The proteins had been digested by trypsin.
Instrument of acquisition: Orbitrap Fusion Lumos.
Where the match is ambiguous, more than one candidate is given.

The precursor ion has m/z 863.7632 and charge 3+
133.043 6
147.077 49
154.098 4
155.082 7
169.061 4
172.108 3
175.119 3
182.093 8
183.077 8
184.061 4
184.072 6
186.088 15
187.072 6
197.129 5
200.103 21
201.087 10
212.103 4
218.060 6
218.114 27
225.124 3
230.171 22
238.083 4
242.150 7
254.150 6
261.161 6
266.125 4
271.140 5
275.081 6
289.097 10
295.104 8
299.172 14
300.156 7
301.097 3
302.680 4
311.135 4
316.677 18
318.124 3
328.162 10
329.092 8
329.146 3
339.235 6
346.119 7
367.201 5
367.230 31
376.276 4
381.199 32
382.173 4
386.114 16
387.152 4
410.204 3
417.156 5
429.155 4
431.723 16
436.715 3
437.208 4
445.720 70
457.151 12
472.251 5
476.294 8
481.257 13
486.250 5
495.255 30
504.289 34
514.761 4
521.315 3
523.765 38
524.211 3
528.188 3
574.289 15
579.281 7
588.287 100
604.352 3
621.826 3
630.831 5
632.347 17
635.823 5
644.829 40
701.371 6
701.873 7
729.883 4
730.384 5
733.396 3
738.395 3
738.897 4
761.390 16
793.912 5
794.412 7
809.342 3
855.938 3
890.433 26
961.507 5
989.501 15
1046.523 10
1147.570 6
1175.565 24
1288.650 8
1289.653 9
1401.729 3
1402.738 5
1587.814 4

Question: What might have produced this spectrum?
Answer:
- (+229.16)-HHQEEVGELLGQIQGC(+57.02)GAAQAQ | confident

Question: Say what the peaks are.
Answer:
147.08	y1
218.11	y2
367.23	b1
504.29	b2
632.35	b3
316.68	b3 2+
761.39	b4
381.20	b4 2+
890.43	b5
445.72	b5 2+
989.50	b6
495.26	b6 2+
1046.52	b7
523.77	b7 2+
1175.57	b8
588.29	b8 2+
1288.65	b9
644.83	b9 2+
1401.73	b10
701.37	b10 2+
729.88	b11 2+
793.91	b12 2+
200.10	y2-H2O
201.09	y2-NH3
328.16	y3-H2O
329.15	y3-NH3
436.72	b5-H2O 2+
437.21	b5-NH3 2+
486.25	b6-H2O 2+
514.76	b7-H2O 2+
579.28	b8-H2O 2+
635.82	b9-H2O 2+
339.24	a1
476.29	a2
604.35	a3
733.40	a4
961.51	a6
1147.57	a8
169.06	int. GE-H2O
186.09	int. GQ
187.07	int. GE
218.06	int. GC(+57.02)
242.15	int. QI
266.13	int. HQ
271.14	int. AAQ
275.08	int. GC(+57.02)G
289.10	int. C(+57.02)GA
299.17	int. LGQ
300.16	int. GEL
346.12	int. QGC(+57.02)
387.15	int. QEE
524.21	int. HQEE
133.04	immonium C(cam)
230.17	tag ion
701.87	b10 2+ isotope
730.38	b11 2+ isotope
794.41	b12 2+ isotope
1289.65	b9 isotope
1402.74	b10 isotope